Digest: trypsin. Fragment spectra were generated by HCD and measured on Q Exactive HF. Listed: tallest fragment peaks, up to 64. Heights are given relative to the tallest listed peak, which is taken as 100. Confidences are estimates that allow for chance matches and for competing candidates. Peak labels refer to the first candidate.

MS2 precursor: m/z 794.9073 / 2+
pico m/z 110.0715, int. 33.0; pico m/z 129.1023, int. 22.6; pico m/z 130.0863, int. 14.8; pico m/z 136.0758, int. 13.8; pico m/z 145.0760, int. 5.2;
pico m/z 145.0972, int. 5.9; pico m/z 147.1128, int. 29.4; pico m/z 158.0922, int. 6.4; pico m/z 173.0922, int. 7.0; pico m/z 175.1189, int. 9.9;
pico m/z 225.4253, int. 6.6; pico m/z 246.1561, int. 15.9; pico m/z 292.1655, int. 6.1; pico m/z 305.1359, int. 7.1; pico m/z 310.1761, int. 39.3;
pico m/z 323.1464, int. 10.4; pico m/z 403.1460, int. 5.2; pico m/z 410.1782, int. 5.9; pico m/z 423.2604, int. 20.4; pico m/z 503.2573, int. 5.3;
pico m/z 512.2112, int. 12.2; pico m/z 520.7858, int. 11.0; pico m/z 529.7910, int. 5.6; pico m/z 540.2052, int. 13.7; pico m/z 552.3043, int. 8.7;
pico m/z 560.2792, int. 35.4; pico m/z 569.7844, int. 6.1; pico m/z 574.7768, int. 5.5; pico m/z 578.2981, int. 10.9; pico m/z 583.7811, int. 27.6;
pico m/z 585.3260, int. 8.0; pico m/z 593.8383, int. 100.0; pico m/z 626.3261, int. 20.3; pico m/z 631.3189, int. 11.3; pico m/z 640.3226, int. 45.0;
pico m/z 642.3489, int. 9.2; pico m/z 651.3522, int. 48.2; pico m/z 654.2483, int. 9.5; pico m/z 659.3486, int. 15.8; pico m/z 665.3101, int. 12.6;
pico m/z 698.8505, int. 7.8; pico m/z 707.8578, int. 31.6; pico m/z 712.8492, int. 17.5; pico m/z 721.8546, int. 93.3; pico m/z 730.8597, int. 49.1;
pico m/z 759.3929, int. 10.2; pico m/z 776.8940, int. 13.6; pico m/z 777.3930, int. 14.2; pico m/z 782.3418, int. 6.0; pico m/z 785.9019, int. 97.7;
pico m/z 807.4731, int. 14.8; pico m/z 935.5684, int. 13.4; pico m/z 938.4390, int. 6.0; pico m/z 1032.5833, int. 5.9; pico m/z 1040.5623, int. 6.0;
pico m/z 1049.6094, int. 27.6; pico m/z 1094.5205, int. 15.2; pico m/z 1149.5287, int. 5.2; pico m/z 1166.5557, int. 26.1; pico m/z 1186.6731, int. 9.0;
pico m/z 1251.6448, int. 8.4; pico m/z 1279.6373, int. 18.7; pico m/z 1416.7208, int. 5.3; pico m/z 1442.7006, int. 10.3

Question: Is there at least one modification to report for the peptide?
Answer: None to report.

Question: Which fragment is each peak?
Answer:
147.1128	y1+ +K
310.1761	y2+ +Y
423.2604	y3+ +L
552.3043	y4+ +E
807.4731	y6+ +RV
935.5684	y7+ +K
1049.6094	y8+ +N
1186.6731	y9+ +H
593.8383	y9++
651.3522	y10++ +D
1416.7208	y11+ +D
759.3929	y12++ +T
173.0922	b2+ +AT
403.1460	b4+ +DD
540.2052	b5+ +H
654.2483	b6+ +N
782.3418	b7+ +K
938.4390	b8+ +R
1166.5557	b10+ +VE
583.7811	b10++
1279.6373	b11+ +L
640.3226	b11++
1442.7006	b12+ +Y
721.8546	b12++
129.1023	y1-H2O+
130.0863	y1-NH3+
292.1655	y2-H2O+
1032.5833	y8-NH3+
585.3260	y9-NH3++
642.3489	y10-H2O++
1149.5287	b10-NH3+
574.7768	b10-H2O++
631.3189	b11-H2O++
712.8492	b12-H2O++
145.0972	a2+
512.2112	a5+
1251.6448	a11+
785.9019	p-H2O++
110.0715	imm. H
136.0758	imm. Y

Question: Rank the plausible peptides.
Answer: ATDDHNKRVELYK
Estimated probability: 99%

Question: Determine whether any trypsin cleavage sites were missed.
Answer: Missed cleavage count: 2; located after K7 and R8.

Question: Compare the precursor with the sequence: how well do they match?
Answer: By calculation the m/z is 794.9075, which means an error of -0.3 ppm.

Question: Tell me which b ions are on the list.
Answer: b2, b4, b5, b6, b7, b8, b10, b11 and b12.

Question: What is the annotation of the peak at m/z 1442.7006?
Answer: Ion b12+ is the peak at m/z 1442.7006: the first 12 residues (ATDDHNKRVELY), charge 1+.